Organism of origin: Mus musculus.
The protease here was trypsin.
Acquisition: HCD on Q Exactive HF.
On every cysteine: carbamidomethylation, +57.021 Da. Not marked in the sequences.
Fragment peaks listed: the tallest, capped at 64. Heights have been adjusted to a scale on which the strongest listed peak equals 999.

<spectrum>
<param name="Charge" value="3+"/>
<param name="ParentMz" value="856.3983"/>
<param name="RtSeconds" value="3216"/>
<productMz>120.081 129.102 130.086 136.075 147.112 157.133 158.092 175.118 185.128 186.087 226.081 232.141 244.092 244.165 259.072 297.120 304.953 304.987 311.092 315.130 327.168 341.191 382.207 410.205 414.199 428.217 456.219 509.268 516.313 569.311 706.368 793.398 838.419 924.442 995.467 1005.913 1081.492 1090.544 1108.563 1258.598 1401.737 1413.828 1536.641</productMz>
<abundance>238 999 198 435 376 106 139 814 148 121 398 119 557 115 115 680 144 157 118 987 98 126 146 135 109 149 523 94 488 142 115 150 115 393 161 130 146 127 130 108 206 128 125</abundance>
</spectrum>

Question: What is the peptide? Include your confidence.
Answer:
* ENALVQM(ox)ADGSQAQLAMSHLN(deam)GHK	high

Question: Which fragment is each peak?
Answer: [(147.112, "y1"), (341.191, "y3"), (456.219, "y4"), (569.311, "y5"), (706.368, "y6"), (793.398, "y7"), (924.442, "y8"), (995.467, "y9"), (1108.563, "y10"), (244.092, "b2"), (315.130, "b3"), (428.217, "b4"), (129.102, "y1-H2O"), (130.086, "y1-NH3"), (1090.544, "y10-H2O"), (226.081, "b2-H2O"), (297.120, "b3-H2O"), (410.205, "b4-H2O"), (509.268, "b5-H2O"), (157.133, "int. AL-CO"), (158.092, "int. NA-CO"), (185.128, "int. AL"), (186.087, "int. NA")]